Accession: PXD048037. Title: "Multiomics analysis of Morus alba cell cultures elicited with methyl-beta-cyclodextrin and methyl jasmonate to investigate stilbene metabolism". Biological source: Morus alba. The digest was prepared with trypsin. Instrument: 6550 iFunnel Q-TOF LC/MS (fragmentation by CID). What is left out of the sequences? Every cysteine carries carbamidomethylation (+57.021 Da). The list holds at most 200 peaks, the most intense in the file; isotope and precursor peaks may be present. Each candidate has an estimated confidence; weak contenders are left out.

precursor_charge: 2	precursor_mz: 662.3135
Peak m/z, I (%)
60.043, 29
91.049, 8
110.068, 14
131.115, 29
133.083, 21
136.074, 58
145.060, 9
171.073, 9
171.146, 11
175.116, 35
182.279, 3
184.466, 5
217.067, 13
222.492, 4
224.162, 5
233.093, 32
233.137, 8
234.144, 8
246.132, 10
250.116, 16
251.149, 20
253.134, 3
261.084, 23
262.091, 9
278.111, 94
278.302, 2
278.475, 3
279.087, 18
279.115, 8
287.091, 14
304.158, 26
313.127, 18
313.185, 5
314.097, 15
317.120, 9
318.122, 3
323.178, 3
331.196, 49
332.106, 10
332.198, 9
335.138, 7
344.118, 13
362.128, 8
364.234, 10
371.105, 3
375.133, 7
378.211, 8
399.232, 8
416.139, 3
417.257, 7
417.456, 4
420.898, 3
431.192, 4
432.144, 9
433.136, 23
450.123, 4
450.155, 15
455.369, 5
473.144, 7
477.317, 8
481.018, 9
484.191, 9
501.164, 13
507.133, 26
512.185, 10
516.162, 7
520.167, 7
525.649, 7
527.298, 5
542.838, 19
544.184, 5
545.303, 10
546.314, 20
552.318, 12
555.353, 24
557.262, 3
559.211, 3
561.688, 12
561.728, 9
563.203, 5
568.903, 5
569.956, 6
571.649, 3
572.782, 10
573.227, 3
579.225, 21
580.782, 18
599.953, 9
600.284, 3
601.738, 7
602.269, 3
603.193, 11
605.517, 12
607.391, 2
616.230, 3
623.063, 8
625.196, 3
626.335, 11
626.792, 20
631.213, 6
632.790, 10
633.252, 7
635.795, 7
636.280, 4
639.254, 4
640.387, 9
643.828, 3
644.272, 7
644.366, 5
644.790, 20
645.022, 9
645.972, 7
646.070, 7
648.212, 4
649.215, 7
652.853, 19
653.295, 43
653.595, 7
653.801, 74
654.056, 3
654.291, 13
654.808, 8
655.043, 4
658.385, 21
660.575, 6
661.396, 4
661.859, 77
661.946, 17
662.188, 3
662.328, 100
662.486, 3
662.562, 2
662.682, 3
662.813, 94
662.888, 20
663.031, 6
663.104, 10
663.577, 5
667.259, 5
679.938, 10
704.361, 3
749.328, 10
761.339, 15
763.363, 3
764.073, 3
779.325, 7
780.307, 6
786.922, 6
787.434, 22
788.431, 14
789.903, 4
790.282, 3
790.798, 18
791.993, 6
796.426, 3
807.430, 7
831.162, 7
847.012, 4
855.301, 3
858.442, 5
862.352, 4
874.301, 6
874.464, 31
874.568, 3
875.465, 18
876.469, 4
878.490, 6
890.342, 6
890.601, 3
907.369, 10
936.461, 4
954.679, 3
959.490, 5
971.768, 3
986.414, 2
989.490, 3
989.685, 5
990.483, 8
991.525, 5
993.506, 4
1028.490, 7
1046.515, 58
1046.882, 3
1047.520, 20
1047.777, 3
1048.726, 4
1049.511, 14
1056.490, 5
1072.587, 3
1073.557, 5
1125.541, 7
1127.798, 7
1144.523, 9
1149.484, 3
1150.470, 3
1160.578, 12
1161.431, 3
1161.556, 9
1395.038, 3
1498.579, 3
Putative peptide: YNGDSELQLER
Match confidence: 99%
Mods: none
Monoisotopic mass: 1322.6103 Da
Precursor mass error: +1.7 ppm
Backbone bonds with an ion: 10 of 10
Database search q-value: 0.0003
Order not shown by the fragments: none
Peak labels: y1 +R 175.116, y2 +E 304.158, y4 +QL 545.303, y5 +L 658.385, y6 +E 787.434, y7 +S 874.464, y8 +D 989.490, y9 +G 1046.515, y10^2 +N 580.782, b2 +YN 278.111, b3 +G 335.138, b4 +D 450.155, b7 +SEL 779.325, b8 +Q 907.369, b10 +LE 1149.484, y3-18 399.232, y4-18 527.298, y5-18 640.387, y9-18 1028.490, b2-17 261.084, b3-18 317.120, b4-18 432.144, b4-17 433.136, b5-17 520.167, b6-18 648.212, b6-17 649.215, b8-17 890.342, a2 250.116, precursor-18^2 653.295, precursor-17^2 653.801, int. DSE-18 314.097, int. DSE 332.106, immonium Y 136.074, b3-18 isotope 318.122, y6 isotope 788.431, y7 isotope 875.465, y7 2nd isotope 876.469, y9 isotope 1047.520